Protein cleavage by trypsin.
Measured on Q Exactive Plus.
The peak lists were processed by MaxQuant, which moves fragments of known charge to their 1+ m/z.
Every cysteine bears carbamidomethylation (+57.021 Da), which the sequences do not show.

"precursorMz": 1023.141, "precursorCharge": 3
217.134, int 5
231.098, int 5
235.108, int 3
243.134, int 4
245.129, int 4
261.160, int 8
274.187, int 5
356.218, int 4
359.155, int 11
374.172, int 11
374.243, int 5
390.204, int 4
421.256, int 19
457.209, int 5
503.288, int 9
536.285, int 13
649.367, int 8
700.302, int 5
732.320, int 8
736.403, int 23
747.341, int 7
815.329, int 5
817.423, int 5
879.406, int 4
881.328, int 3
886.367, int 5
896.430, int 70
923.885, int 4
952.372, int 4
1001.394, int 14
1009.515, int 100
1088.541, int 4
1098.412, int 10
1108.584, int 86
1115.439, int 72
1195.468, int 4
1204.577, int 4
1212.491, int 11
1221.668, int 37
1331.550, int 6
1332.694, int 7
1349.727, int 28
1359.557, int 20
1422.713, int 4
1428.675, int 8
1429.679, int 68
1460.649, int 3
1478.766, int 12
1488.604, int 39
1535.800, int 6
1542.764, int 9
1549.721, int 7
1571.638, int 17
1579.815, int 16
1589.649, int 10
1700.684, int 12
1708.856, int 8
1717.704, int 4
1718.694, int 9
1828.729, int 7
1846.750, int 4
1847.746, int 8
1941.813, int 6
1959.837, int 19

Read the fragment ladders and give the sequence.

Precursor neutral mass is 3066.401 Da (m/z 1023.141, charge state 3+).

Here is the y series, read from the C-terminus and starting from water plus a proton (19.018):
y2 274.187: +255.169 = a gap that could be R + V
y3 421.256: +147.069 = F
y4 536.285: +115.029 = D
y5 649.367: +113.082 = L/I
y6 736.403: +87.036 = S
y7 896.430: +160.027 = C(+57.02)
y8 1009.515: +113.085 = L/I
y9 1108.584: +99.069 = V
y10 1221.668: +113.084 = L/I
y11 1349.727: +128.059 = Q
y12 1478.766: +129.039 = E
y13 1579.815: +101.049 = T
y14 1708.856: +129.041 = E
Step from the final y ion to the whole peptide (MH+): 1358.55 = residues not identified by this step

Beginning at a proton (1.007), read the b ions from the N-terminus:
b2 235.108: +234.101 = a gap that could be A + Y, or F + S, or H + P
b 700.302: +465.194 = residues not identified by this step
b 815.329: +115.027 = D
b 886.367: +71.038 = A
b 1001.394: +115.027 = D
b 1115.439: +114.045 = N
b 1212.491: +97.052 = P
b 1359.557: +147.066 = F
b 1488.604: +129.047 = E
b 1589.649: +101.045 = T
b 1718.694: +129.045 = E
b 1846.750: +128.056 = Q
b 1959.837: +113.087 = L/I

Partial sequence: {234.101}{465.194}DADNPFETEQLVLCSLDF{255.169}. Read L as L or I.

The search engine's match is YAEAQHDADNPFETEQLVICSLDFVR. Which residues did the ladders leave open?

234.101: YA, 234.100 by calculation
465.194: EAQH, 465.197 by calculation
255.169: VR, 255.170 by calculation
The whole peptide comes to 3066.403 Da, against 3066.401 measured.

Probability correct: 99%
Peak labels:
mz,ion
1009.515,y8
1108.584,y9
1115.439,b10
896.430,y7
1488.604,b13
1221.668,y10
1349.727,y11
736.403,y6
1359.557,b12
421.256,y3
1959.837,b17
1571.638,b14-H2O
1579.815,y13
1001.394,b9
536.285,y4
1700.684,b15-H2O
1478.766,y12
359.155,internal-TEQ
374.172,internal-PFE
1212.491,b11
1098.412,b10-NH3
1589.649,b14
1718.694,b15
1847.746,b16 M+1
649.367,y5
1708.856,y14
732.320,internal-PFETEQ
1332.694,y11-NH3
1828.729,b16-H2O
1941.813,b17-H2O
217.134,internal-PF-CO
815.329,b7
231.098,internal-ET
886.367,b8
700.302,b6
274.187,y2
879.406,y7-NH3
245.129,internal-PF
1846.750,b16
1195.468,b11-NH3
923.885,b16 2+
235.108,b2